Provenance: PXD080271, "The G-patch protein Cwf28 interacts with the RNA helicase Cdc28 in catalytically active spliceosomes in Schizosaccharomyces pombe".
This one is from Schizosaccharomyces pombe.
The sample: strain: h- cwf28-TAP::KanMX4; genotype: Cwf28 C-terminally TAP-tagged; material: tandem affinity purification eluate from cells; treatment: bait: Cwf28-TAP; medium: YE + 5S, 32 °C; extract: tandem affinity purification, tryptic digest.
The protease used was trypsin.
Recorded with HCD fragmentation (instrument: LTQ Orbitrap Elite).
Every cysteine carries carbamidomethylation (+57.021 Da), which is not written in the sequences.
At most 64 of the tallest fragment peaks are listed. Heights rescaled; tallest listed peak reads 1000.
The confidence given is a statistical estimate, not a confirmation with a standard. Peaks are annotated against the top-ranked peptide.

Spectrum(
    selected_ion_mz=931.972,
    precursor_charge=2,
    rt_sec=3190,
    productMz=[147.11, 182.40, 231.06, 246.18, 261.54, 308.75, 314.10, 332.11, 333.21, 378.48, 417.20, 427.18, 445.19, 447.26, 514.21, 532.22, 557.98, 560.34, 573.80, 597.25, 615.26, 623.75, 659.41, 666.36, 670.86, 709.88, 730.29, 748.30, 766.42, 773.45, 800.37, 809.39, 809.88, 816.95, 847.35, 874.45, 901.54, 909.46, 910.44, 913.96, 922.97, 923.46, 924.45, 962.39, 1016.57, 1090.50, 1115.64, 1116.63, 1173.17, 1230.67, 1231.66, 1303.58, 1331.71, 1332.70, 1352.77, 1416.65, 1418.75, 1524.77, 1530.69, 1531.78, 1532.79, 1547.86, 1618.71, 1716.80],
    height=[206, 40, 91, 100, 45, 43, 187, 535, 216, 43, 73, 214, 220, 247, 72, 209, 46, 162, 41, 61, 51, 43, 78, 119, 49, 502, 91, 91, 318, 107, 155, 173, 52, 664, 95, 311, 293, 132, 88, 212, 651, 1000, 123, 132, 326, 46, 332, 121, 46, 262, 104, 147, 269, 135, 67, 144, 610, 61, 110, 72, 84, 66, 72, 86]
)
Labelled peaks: {"147.11": "y1", "246.18": "y2", "333.21": "y3", "447.26": "y4", "560.34": "y5", "659.41": "y6", "773.45": "y7", "901.54": "y8", "1016.57": "y9", "1115.64": "y10", "1230.67": "y11", "1331.71": "y12", "666.36": "y12^2+", "1418.75": "y13", "709.88": "y13^2+", "766.42": "y14^2+", "816.95": "y15^2+", "874.45": "y16^2+", "231.06": "b2", "332.11": "b3", "445.19": "b4", "532.22": "b5", "748.30": "b7", "962.39": "b9", "1090.50": "b10", "1303.58": "b12", "809.39": "b15^2+", "1716.80": "b16", "314.10": "b3-18", "427.18": "b4-18", "514.21": "b5-18", "615.26": "b6-18", "730.29": "b7-18", "800.37": "b15-18^2+", "417.20": "a4", "922.97": "p-18^2+", "923.46": "p-17^2+"}
Matches:
#1 DDTLSTDVDKNVLNSVK [99%]
Modified residues: none | Chemical formula: C77H131N21O32 | Theoretical neutral mass: 1861.9269 Da | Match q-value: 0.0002 | Protein: Pre-mRNA-splicing factor cwf10 (cwf10, O94316) | Protein positions: 761-777